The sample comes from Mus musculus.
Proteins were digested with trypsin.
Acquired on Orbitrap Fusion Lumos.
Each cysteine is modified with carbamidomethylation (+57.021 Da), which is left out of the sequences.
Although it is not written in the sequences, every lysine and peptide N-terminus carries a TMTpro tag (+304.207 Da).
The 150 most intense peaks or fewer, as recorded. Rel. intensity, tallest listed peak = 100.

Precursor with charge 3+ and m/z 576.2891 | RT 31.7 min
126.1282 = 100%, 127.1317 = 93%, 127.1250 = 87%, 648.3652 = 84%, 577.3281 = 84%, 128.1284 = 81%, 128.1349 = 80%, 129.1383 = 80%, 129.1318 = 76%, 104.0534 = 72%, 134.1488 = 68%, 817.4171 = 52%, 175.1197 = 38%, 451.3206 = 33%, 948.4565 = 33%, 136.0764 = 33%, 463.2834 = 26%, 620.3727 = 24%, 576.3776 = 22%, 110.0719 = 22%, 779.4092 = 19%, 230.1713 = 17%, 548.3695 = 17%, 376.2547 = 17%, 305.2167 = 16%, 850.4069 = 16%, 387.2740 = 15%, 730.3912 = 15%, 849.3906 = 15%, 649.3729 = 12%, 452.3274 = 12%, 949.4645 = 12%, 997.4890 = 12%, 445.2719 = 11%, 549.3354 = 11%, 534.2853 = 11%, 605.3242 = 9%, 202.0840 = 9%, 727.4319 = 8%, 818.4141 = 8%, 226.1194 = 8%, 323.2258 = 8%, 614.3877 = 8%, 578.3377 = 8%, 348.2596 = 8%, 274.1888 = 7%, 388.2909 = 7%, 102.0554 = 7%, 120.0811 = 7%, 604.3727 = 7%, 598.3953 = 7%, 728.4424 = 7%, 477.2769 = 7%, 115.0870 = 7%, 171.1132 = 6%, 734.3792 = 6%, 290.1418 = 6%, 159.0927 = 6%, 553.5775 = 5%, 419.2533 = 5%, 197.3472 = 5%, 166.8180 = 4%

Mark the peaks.
175.1197 y1 | 274.1888 y2 | 387.2740 y3 | 730.3912 y6 | 817.4171 y7 | 948.4565 y8 | 376.2547 b1 | 463.2834 b2 | 648.3652 b4 | 779.4092 b5 | 997.4890 b7 | 445.2719 b2-H2O | 348.2596 a1 | 549.3354 a3 | 620.3727 a4 | 202.0840 internal SN | 104.0534 M immonium | 305.2167 tag ion | 126.1282 reporter | 127.1250 reporter | 127.1317 reporter | 128.1284 reporter | 128.1349 reporter | 129.1318 reporter | 129.1383 reporter | 134.1488 reporter | 649.3729 b4 13C | 818.4141 y7 13C | 949.4645 y8 13C

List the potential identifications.
ASNAMMSNNDLVR
Match confidence: almost certain, 99%

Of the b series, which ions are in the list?
b1, b2, b4, b5 and b7.

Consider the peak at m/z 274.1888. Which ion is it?
m/z 274.1888 is y2: the last 2 residues (VR), charge 1+.